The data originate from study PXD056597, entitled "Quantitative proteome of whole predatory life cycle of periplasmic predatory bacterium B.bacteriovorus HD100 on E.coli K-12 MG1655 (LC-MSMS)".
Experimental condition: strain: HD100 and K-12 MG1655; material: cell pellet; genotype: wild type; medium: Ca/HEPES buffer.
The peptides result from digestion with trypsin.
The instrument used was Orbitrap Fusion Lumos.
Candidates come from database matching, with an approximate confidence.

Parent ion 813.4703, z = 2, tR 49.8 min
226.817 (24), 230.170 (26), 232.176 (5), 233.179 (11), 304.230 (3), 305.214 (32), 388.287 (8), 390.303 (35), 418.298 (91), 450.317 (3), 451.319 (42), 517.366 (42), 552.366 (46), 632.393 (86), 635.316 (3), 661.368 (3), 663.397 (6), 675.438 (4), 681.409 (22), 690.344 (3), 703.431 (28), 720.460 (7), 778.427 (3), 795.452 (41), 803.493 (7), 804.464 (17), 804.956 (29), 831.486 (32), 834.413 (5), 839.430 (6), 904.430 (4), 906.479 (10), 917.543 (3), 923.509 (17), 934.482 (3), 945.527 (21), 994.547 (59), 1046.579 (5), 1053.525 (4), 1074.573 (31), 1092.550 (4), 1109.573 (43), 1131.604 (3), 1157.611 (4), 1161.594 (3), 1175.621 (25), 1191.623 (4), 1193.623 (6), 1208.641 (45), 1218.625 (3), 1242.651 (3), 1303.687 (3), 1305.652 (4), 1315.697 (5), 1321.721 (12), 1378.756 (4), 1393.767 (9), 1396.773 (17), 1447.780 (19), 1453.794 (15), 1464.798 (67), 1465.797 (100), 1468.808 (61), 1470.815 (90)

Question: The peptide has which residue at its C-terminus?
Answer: That is lysine (K).

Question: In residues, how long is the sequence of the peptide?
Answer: Residue count: 9.

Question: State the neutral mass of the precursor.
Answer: With 1.00728 as the proton mass, (m/z − 1.00728) × 2 = 1624.926 Da.

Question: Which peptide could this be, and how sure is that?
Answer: (tmtpro)-IVDAQNETK(tmtpro) (almost certain)

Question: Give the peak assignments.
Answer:
451.32: y1
552.37: y2
681.41: y3
795.45: y4
923.51: y5
994.55: y6
1109.57: y7
1208.64: y8
418.30: b1
517.37: b2
632.39: b3
703.43: b4
831.49: b5
945.53: b6
1074.57: b7
1175.62: b8
663.40: y3-H2O
778.43: y4-NH3
906.48: y5-NH3
1092.55: y7-NH3
1191.62: y8-NH3
1157.61: b8-H2O
390.30: a1
675.44: a4
803.49: a5
1046.58: a7
804.46: p-H2O(2+)
804.96: p-NH3(2+)
305.21: whole tag

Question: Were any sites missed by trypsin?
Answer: Count: 0.

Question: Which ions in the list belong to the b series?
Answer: b1, b2, b3, b4, b5, b6, b7 and b8.